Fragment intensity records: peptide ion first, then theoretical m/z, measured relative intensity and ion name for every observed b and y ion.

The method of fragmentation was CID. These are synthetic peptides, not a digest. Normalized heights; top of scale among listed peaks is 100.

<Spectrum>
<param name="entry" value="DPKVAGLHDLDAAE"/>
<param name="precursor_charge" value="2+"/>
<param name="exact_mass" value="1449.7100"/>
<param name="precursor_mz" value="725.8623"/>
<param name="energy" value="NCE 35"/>
<mz_array>511.287 523.785 581.299 616.817 619.822 652.336 668.349 681.393 770.332 818.452 940.437 1011.474 1046.563 1110.543</mz_array>
<intensity_array>1 4 3 8 4 21 100 2 4 2 3 3 2 2</intensity_array>
<label>"b5+" "b10++" "b11++" "b12++" "y12++" "b13++" "y13++" "b7+" "y7+" "b8+" "y9+" "y10+" "b10+" "y11+"</label>
</Spectrum>

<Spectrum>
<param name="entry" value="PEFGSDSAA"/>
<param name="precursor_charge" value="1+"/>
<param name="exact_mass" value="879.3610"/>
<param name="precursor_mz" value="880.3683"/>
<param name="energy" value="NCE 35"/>
<mz_array>374.171 431.193 507.205 518.225 633.251 654.273 720.284 783.316 791.321</mz_array>
<intensity_array>10 6 3 10 100 43 21 4 57</intensity_array>
<label>"b3+" "b4+" "y6+" "b5+" "b6+" "y7+" "b7+" "y8+" "b8+"</label>
</Spectrum>

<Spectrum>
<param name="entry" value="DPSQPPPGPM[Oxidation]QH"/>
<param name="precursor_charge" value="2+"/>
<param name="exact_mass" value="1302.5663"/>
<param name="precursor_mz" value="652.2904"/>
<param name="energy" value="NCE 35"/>
<mz_array>213.087 300.119 390.179 428.178 438.705 502.735 525.230 528.224 546.251 585.245 594.777 622.283 682.298 779.350 876.403</mz_array>
<intensity_array>2 3 2 30 10 2 4 2 2 1 2 1 3 8 100</intensity_array>
<label>"b2+" "b3+" "y7++" "b4+" "y8++" "y9++" "b5+" "y4+" "y10++" "y5+" "y11++" "b6+" "y6+" "y7+" "y8+"</label>
</Spectrum>

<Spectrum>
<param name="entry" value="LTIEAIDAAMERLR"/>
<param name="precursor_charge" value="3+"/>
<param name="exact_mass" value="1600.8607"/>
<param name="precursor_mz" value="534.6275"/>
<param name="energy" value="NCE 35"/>
<mz_array>215.139 288.203 423.734 457.266 481.248 573.347 637.830 694.372 744.896</mz_array>
<intensity_array>10 1 9 3 5 19 35 100 26</intensity_array>
<label>"b2+" "y2+" "y7++" "b4+" "y8++" "y4+" "y11++" "y12++" "y13++"</label>
</Spectrum>

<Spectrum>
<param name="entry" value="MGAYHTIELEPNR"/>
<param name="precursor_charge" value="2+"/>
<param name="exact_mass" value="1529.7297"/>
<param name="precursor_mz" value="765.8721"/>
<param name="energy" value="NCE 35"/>
<mz_array>260.106 386.215 387.684 423.170 515.257 554.791 560.229 628.341 636.323 661.276 671.841 700.352 757.384 774.360 870.468 903.403 971.516 1016.487 1108.575 1145.530 1271.638 1356.625</mz_array>
<intensity_array>5 37 5 1 21 19 25 28 10 21 12 7 100 6 45 19 71 19 31 36 3 2</intensity_array>
<label>"b3+" "y3+" "b7++" "b4+" "y4+" "y9++" "b5+" "y5+" "y10++" "b6+" "y11++" "y12++" "y6+" "b7+" "y7+" "b8+" "y8+" "b9+" "y9+" "b10+" "y10+" "b12+"</label>
</Spectrum>

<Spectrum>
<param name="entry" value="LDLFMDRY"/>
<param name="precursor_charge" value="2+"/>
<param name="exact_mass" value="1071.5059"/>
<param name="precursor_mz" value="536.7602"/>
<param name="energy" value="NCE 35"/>
<mz_array>182.081 229.118 292.628 338.182 342.202 366.163 422.705 446.223 453.209 480.218 489.271 584.250 620.311 731.318 735.338 844.402 891.439 959.429</mz_array>
<intensity_array>17 27 1 9 27 2 26 22 36 3 23 100 13 85 4 64 35 8</intensity_array>
<label>"y1+" "b2+" "y4++" "y2+" "b3+" "y5++" "y6++" "b7++" "y3+" "y7++" "b4+" "y4+" "b5+" "y5+" "b6+" "y6+" "b7+" "y7+"</label>
</Spectrum>

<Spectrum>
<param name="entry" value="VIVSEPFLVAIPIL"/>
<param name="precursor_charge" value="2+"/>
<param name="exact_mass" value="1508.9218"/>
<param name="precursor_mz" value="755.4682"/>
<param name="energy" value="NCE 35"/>
<mz_array>245.186 312.228 342.239 399.260 455.323 526.360 528.303 625.428 738.512 772.424 885.508 982.634 984.576 1055.614 1168.698 1265.750 1378.834</mz_array>
<intensity_array>2 1 55 2 16 17 13 100 28 1 36 17 27 15 53 6 3</intensity_array>
<label>"y2+" "b3+" "y3+" "b4+" "y4+" "y5+" "b5+" "y6+" "y7+" "b7+" "b8+" "y9+" "b9+" "b10+" "b11+" "b12+" "b13+"</label>
</Spectrum>

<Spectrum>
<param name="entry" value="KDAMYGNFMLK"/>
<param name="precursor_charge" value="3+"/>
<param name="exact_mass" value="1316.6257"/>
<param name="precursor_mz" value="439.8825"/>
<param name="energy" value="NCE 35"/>
<mz_array>130.602 147.113 158.087 223.607 244.129 260.197 269.657 305.139 315.166 326.678 333.649 355.189 390.671 391.237 446.207 464.205 502.241 529.725 537.759 538.306 586.267 595.273 609.270 652.349 666.292 709.370 780.334 872.433 1058.443</mz_array>
<intensity_array>7 23 5 5 18 23 16 27 9 30 41 64 20 73 100 27 9 55 18 73 75 11 57 45 18 77 11 11 2</intensity_array>
<label>"y2++" "y1+" "b3++" "b4++" "b2+" "y2+" "y4++" "b5++" "b3+" "y5++" "b6++" "y6++" "b7++" "y3+" "b4+" "b8++" "y8++" "b9++" "y9++" "y4+" "b10++" "y10++" "b5+" "y5+" "b6+" "y6+" "b7+" "y7+" "b9+"</label>
</Spectrum>

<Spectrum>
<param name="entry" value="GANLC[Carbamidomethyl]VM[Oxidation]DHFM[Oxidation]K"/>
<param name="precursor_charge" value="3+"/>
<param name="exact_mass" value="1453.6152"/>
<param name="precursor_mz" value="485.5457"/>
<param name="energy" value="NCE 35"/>
<mz_array>243.109 356.193 420.673 470.207 516.224 550.222 606.764 663.786 699.304</mz_array>
<intensity_array>6 7 3 13 1 58 36 100 1</intensity_array>
<label>"b3+" "b4+" "y6++" "y7++" "b5+" "y8++" "y9++" "y10++" "y11++"</label>
</Spectrum>